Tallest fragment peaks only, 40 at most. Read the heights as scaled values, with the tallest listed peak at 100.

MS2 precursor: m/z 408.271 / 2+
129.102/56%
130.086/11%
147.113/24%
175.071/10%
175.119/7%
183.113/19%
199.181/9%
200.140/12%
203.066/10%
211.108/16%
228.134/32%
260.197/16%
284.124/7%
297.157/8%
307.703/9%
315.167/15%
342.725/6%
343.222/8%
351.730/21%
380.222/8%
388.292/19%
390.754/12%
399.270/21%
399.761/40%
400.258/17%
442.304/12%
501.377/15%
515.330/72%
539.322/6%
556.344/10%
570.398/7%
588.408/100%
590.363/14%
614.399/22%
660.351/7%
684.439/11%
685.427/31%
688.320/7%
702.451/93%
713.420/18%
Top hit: LNSLKLK (very high)
Mods: none | Monoisotopic mass: 814.5276 Da | Explained intensity: 70% | Neutral mass: 814.527 Da
Annotation: 147.113: y1 | 260.197: y2 | 388.292: y3 | 501.377: y4 | 588.408: y5 | 702.451: y6 | 351.730: y6 2+ | 228.134: b2 | 315.167: b3 | 556.344: b5 | 129.102: y1-H2O | 130.086: y1-NH3 | 570.398: y5-H2O | 684.439: y6-H2O | 685.427: y6-NH3 | 342.725: y6-H2O 2+ | 211.108: b2-NH3 | 297.157: b3-H2O | 539.322: b5-NH3 | 200.140: a2 | 399.270: precursor-H2O 2+ | 399.761: precursor-NH3 2+ | 442.304: int(SLKL)

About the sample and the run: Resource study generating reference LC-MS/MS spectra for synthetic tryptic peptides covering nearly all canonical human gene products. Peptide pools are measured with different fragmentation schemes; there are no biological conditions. Sample details: run type: standard. Spectra were acquired by HCD fragmentation. Sample: chemically synthesised peptides.